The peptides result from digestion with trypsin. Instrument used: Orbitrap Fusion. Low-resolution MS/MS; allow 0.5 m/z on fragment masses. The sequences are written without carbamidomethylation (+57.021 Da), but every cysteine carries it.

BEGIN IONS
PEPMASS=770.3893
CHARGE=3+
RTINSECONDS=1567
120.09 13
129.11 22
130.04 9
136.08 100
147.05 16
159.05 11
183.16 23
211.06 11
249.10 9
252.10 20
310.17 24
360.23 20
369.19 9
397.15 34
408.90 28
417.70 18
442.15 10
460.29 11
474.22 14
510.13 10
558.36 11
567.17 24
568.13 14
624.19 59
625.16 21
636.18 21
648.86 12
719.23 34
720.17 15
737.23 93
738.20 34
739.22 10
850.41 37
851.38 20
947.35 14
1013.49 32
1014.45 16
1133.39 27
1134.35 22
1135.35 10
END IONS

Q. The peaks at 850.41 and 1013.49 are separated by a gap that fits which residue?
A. Here the gap is 163.08, a match for tyrosine (Y) with its residue mass of 163.06.

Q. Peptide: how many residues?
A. A total of 21 residues.

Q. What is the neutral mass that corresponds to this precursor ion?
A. 2308.146 Da; that is (m/z − 1.00728) times 3.

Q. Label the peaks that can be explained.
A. y1-H2O at 129.11, imm(Y) at 136.08, y1 at 147.05, b2 at 252.10, y2 at 310.17, b7++ or y7++ at 369.19, b8++ at 417.70, b9++ at 474.22, y4 or b10++ at 510.13, b11-H2O++ at 558.36, y5 or b11++ at 567.17, y6 at 624.19, y6 iso1 at 625.16, b6 at 636.18, b12++ at 648.86, b7-H2O at 719.23, b7 at 737.23, b7 iso1 at 738.20, y8 at 850.41, y8 iso1 at 851.38, b9 at 947.35, y9 at 1013.49, y9 iso1 at 1014.45, b11 at 1133.39, b11 iso1 at 1134.35

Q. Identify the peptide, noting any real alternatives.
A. HNPSEATPIADYYIIGGTVYK
Probability: 99%
Could also be: none

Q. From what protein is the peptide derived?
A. Mediator of RNA polymerase II transcription subunit 6 (MED6, Q8MSX2, Drosophila melanogaster), residues 87 to 107.